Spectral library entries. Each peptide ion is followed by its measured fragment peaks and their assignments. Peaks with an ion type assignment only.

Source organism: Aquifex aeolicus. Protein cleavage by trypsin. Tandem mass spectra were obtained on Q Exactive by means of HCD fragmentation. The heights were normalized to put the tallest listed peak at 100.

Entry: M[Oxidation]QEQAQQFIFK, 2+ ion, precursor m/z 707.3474
212.101 | 17 <b2-CH4SO+>,
259.074 | 40 <b2-NH3+>,
276.101 | 80 <b2+>,
277.154 | 60 <y2-NH3+>,
294.181 | 100 <y2+>,
405.143 | 52 <b3+>,
407.266 | 33 <y3+>,
665.362 | 21 <y5-NH3+>,
682.391 | 29 <y5+>,
810.452 | 27 <y6+>,
881.488 | 53 <y7+>,
992.518 | 30 <y8-NH3+>,
1009.544 | 22 <y8+>
Estimated confidence: firm

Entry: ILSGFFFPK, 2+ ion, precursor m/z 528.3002
173.128 | 8 <internal LS-CO>,
199.181 | 100 <a2+>,
201.124 | 11 <internal LS>,
226.156 | 8 <y2-H2O+>,
227.175 | 34 <b2+>,
244.165 | 71 <y2+>,
258.144 | 5 <internal LSG>,
292.129 | 27 <internal SGF>,
295.145 | 4 <internal FF>,
352.166 | 4 <internal GFF>,
391.234 | 16 <y3+>,
439.198 | 18 <internal SGFF>,
500.284 | 5 <b5-H2O+>,
538.301 | 6 <y4+>,
742.393 | 14 <y6+>,
829.424 | 87 <y7+>,
942.508 | 24 <y8+>
Estimated confidence: firm

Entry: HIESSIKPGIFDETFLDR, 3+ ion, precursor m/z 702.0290
155.081 | 16 <internal PG>,
173.129 | 8 <internal SI-CO>,
175.119 | 32 <y1+>,
201.123 | 6 <internal SI>,
215.138 | 10 <internal IE-CO>,
223.155 | 89 <a2+>,
243.133 | 7 <internal IE>,
251.150 | 55 <b2+>,
268.165 | 12 <internal PGI>,
286.103 | 12 <internal ESS-H2O>,
304.114 | 9 <internal ESS>,
362.183 | 9 <b3-H2O+>,
380.191 | 6 <b3+>,
396.262 | 6 <internal IKPG>,
417.198 | 6 <internal IESS>,
446.747 | 8 <b8++>,
467.222 | 6 <b4+>,
536.247 | 14 <b5-H2O+>,
554.257 | 15 <b5+>,
649.327 | 19 <b6-H2O+>,
651.345 | 13 <y5+>,
655.323 | 43 <y11++>,
667.343 | 19 <b6+>,
719.376 | 16 <y12++>,
780.394 | 19 <y6+>,
795.435 | 14 <b7+>,
862.952 | 9 <y15++>,
895.413 | 27 <y7+>,
918.453 | 11 <y16-H2O++>,
927.466 | 47 <y16++>,
984.017 | 18 <y17++>,
1042.483 | 47 <y8+>,
1155.569 | 7 <y9+>,
1212.578 | 22 <y10+>,
1309.643 | 100 <y11+>
Estimated confidence: firm